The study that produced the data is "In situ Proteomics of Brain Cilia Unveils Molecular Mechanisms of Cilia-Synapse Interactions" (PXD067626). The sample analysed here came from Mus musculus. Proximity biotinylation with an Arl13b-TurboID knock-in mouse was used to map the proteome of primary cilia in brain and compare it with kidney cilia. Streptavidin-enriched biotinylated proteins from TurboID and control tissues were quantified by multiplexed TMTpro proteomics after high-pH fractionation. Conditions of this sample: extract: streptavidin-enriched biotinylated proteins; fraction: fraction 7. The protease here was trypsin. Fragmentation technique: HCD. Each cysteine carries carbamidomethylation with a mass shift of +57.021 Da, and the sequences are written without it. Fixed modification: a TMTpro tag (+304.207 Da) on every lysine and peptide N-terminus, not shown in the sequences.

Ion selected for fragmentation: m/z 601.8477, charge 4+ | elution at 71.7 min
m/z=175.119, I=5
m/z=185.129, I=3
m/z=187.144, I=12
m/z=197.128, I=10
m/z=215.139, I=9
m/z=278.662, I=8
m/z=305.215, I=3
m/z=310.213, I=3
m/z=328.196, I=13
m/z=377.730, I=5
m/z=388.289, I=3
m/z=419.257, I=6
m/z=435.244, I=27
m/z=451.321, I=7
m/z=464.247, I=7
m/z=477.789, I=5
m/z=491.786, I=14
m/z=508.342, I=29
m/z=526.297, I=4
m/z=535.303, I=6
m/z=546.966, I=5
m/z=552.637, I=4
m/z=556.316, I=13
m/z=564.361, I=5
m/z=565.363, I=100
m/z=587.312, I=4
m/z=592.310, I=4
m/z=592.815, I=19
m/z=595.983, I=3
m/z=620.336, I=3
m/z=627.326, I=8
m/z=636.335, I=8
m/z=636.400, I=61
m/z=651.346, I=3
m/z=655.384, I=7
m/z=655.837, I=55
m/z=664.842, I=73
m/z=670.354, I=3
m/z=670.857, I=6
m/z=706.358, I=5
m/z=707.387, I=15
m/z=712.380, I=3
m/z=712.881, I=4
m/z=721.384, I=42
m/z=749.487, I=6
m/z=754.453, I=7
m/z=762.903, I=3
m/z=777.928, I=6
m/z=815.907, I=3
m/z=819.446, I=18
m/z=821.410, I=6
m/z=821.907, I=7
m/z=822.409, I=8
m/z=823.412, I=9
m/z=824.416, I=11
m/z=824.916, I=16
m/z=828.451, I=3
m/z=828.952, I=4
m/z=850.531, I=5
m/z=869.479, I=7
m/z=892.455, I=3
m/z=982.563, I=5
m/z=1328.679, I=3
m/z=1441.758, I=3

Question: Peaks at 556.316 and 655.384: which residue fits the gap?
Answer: The peaks are 99.068 apart, matching valine (V) with residue mass 99.068.

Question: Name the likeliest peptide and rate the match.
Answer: NHVVDISDSGLITIAGGK
Probability correct: 0.99
Alternatives: none in contention

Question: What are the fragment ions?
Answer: 565.363 y(3), 664.842 b(10)²⁺, 636.400 y(4), 655.837 b(10)-H2O²⁺, 721.384 b(11)²⁺, 508.342 y(2), 435.244 b(5)²⁺, 592.815 b(8)²⁺, 819.446 b(13)-H2O²⁺, 491.786 b(6)²⁺, 328.196 b(3)²⁺, 556.316 b(2), 187.144 int(IT-CO), 197.128 int(IT-H2O), 215.139 int(IT), 636.335 b(9)²⁺, 627.326 b(9)-H2O²⁺, 278.662 b(2)²⁺, 655.384 b(3), 451.321 y(1), 754.453 b(4), 869.479 b(5), 535.303 b(7)²⁺, 749.487 y(5), 777.928 b(12)²⁺, 419.257 b(1), 377.730 b(4)²⁺, 850.531 y(6), 982.563 b(6), 526.297 b(7)-H2O²⁺, 828.952 b(13)²⁺ M+1, 712.881 b(11)-H2O²⁺ M+1, 1328.679 b(10), 828.451 b(13)²⁺, 712.380 b(11)-H2O²⁺, 185.129 int(IA), 1441.758 b(11), 305.215 tag ion

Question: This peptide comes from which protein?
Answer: Glycerol-3-phosphate dehydrogenase, mitochondrial (Gpd2, Q64521), residues 419 to 436.

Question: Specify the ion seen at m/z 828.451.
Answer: m/z 828.451 is labelled b(13)²⁺, which refers to the first 13 residues (NHVVDISDSGLIT), charge 2+.

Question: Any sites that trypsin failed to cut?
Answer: It has none.

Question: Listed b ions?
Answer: b1, b2, b3, b4, b5, b6, b7, b8, b9, b10, b11, b12 and b13.